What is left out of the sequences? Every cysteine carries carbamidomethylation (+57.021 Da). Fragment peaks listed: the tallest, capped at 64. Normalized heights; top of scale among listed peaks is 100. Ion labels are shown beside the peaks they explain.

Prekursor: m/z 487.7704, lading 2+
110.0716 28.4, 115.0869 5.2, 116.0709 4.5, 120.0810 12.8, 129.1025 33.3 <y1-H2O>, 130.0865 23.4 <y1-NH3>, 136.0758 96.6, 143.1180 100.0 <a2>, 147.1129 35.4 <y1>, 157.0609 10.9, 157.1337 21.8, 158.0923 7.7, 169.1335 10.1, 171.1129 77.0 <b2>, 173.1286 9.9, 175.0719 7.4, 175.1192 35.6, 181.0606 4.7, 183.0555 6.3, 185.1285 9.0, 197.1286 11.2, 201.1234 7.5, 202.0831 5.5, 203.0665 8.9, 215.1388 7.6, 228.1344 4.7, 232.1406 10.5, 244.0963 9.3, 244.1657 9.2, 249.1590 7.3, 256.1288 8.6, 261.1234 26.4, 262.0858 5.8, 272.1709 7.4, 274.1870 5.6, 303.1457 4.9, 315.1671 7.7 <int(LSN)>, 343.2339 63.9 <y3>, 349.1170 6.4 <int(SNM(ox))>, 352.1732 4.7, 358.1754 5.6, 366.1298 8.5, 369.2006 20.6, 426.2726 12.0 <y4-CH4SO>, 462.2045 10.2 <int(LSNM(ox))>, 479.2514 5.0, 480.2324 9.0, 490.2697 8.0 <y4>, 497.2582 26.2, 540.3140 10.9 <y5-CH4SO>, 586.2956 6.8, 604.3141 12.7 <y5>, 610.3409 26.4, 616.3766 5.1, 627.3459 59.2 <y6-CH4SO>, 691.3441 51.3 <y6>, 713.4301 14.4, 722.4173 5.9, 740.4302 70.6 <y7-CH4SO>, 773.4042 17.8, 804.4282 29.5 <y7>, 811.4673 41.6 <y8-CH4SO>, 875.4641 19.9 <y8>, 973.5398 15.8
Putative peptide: VALSNM(ox)PVK - 99%
Mods: oxidation on M6
Formula: C42H75N11O13S
Bond coverage: 7 of 8
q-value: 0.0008
Observed mass: 973.526 Da
Order taken from the database: P7-V8

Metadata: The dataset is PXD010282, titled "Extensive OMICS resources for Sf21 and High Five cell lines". The study covers Spodoptera frugiperda and Trichoplusia ni. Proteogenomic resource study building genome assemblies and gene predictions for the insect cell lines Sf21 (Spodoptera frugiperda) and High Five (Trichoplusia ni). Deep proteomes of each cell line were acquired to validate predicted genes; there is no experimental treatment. Enzyme used for proteolysis: trypsin. Peaks come from MaxQuant's processed lists, in which most multiply charged fragments are given as 1+.